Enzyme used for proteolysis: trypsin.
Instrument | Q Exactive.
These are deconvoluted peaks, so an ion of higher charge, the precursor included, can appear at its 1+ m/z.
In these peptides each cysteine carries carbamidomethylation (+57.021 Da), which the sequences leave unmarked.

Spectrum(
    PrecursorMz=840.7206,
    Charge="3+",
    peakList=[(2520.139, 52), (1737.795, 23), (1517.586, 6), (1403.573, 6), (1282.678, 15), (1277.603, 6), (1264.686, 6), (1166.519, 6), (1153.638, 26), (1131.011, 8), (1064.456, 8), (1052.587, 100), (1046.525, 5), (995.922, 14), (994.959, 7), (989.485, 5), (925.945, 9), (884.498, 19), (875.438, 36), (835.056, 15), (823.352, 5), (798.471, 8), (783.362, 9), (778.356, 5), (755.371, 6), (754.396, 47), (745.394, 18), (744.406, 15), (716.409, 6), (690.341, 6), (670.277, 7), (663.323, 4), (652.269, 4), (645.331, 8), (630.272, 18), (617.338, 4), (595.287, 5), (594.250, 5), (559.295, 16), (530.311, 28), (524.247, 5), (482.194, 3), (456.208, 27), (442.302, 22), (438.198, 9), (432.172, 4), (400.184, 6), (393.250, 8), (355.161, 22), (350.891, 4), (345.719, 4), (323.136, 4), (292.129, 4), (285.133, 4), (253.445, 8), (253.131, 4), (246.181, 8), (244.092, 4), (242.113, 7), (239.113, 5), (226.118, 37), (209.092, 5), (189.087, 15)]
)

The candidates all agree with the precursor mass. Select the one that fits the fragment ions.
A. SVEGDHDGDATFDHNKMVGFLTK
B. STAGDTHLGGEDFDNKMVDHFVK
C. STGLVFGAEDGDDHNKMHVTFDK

B; STAGDTHLGGEDFDNKMVDHFVK. How many b and y ions match? 1 for A, 21 for B and 2 for C.

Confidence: 0.99
Assignments:
2520.139 → p
875.438 → y7
530.311 → y4
1737.795 → y15
559.295 → y9²⁺
189.087 → b2
835.056 → p-NH3³⁺
744.406 → y6
995.922 → b19²⁺
925.945 → y16²⁺
783.362 → b8
1064.456 → b20²⁺
246.181 → y2
393.250 → y3
1131.011 → y20²⁺
645.331 → y5
242.113 → b3-H2O
670.277 → b7
1403.573 → b14
690.341 → y11²⁺
1166.519 → y21²⁺
755.371 → a8
1517.586 → b15
823.352 → b16²⁺
652.269 → b7-H2O
244.092 → AGD internal
432.172 → b5